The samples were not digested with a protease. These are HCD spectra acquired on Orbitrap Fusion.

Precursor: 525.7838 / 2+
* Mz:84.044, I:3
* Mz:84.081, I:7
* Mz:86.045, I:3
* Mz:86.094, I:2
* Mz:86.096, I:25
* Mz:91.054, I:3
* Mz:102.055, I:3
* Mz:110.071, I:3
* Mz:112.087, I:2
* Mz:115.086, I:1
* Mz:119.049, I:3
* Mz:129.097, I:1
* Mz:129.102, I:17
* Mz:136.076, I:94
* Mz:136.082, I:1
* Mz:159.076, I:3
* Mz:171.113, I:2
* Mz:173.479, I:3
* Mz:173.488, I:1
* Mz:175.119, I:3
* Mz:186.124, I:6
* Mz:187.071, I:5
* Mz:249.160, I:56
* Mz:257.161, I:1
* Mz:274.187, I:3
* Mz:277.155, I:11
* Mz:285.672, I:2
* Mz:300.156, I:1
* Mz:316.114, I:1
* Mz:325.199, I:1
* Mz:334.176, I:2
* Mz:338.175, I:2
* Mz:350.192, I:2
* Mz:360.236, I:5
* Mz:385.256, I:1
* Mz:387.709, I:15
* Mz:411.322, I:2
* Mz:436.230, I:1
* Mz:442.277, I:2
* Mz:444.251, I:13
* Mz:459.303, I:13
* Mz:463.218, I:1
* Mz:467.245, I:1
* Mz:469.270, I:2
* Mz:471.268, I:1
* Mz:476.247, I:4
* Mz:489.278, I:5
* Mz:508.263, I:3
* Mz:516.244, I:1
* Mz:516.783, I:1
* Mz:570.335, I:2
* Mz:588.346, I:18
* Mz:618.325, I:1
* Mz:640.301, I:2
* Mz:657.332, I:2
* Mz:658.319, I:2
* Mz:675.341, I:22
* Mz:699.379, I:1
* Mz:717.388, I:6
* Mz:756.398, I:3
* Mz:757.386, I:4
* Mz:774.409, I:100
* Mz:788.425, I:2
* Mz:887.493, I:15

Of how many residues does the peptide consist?
9 residues long.

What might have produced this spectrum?
YLGEEGKRV
Probability correct: 99%
Other contenders: nothing close

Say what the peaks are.
84.04 E-H2O immonium, 84.08 K-NH3 immonium, 86.10 L/I immonium, 102.06 E immonium, 112.09 R-NH3 immonium, 136.08 Y immonium, 159.08 internal GE-CO, 171.11 internal LG, 186.12 internal GK, 187.07 internal GE, 249.16 a2, 257.16 y2-NH3, 274.19 y2, 277.16 b2, 285.67 y5-H2O^2+, 300.16 internal LGE, 316.11 internal GEE, 334.18 b3, 350.19 y6-H2O^2+, 385.26 y3-NH3, 387.71 y7^2+, 442.28 y4-NH3, 444.25 y8^2+, 459.30 y4, 463.22 b4, 467.25 b8^2+, 471.27 internal EGKR, 570.34 y5-H2O, 588.35 y5, 699.38 y6-H2O, 717.39 y6, 756.40 y7-H2O, 757.39 y7-NH3, 774.41 y7, 887.49 y8